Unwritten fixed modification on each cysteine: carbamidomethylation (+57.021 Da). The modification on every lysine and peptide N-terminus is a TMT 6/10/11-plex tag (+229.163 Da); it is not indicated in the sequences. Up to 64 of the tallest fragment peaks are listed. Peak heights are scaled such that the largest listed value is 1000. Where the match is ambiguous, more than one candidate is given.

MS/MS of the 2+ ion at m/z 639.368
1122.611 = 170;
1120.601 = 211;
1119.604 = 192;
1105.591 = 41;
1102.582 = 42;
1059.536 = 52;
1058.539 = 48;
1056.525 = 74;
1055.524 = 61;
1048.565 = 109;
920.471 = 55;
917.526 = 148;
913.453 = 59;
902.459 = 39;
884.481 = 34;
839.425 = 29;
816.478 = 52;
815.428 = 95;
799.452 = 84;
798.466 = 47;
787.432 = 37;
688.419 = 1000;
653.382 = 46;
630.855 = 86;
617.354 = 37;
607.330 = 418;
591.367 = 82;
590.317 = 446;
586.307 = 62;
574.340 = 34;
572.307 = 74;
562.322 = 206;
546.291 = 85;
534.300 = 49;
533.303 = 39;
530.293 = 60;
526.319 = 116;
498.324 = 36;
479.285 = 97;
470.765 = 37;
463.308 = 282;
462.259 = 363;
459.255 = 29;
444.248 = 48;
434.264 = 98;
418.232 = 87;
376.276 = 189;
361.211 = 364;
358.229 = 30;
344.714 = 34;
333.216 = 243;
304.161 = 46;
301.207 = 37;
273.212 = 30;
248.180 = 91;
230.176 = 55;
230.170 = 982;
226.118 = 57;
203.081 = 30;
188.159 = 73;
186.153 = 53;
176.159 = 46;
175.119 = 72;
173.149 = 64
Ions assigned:
376.276 y1 +K
463.308 y2 +S
591.367 y3 +Q
688.419 y4 +P
344.714 y4++
816.478 y5 +Q
917.526 y6 +T
361.211 b1 +M
462.259 b2 +T
590.317 b3 +Q
815.428 b5 +PQ
902.459 b6 +S
574.340 y3-NH3
798.466 y5-H2O
799.452 y5-NH3
444.248 b2-H2O
572.307 b3-H2O
333.216 a1
434.264 a2
562.322 a3
787.432 a5
630.855 precursor-NH3++
226.118 internal-QP
230.170 intact tag
Best hit: MTQPQSK - 0.99
Mods: only the fixed ones
Calculated mass: 1276.7215 Da
Bond coverage: 6 of 6
Observed mass: 1276.721 Da
Residues whose order the peaks leave open: none

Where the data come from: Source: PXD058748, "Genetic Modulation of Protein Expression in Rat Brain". Biological source: Rattus norvegicus. Sample conditions: material: whole brain. The sample was digested using trypsin. Fragmentation was carried out by HCD, with Orbitrap Fusion as the instrument.